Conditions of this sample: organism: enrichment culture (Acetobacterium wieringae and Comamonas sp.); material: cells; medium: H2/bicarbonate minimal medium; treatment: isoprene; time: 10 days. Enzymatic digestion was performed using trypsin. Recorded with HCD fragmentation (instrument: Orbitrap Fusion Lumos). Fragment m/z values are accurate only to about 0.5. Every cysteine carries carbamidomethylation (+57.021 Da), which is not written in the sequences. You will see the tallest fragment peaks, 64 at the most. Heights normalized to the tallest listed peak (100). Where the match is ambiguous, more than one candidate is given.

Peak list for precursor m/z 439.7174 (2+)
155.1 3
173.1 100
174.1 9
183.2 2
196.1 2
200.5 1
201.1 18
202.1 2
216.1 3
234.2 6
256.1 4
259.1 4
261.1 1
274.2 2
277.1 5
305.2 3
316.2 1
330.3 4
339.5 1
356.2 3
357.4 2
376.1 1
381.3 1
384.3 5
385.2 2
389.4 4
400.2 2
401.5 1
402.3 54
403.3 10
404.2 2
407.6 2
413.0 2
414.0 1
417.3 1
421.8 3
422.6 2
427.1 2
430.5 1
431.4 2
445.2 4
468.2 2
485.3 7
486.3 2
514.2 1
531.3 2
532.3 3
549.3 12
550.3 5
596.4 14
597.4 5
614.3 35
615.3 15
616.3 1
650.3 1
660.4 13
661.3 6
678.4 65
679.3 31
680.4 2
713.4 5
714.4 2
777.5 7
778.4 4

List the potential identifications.
TVEM(+15.99)PASK
P(correct): 99%

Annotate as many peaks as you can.
234.2 (y2 +SK) | 305.2 (y3 +A) | 402.3 (y4 +P) | 549.3 (y5 +M(+15.99)) | 678.4 (y6 +E) | 777.5 (y7 +V) | 201.1 (b2 +TV) | 330.3 (b3 +E) | 216.1 (y2-H2O) | 384.3 (y4-H2O) | 532.3 (y5-NH3) | 660.4 (y6-H2O) | 183.2 (b2-H2O) | 173.1 (a2) | 403.3 (y4 13C) | 550.3 (y5 13C) | 679.3 (y6 13C) | 778.4 (y7 13C)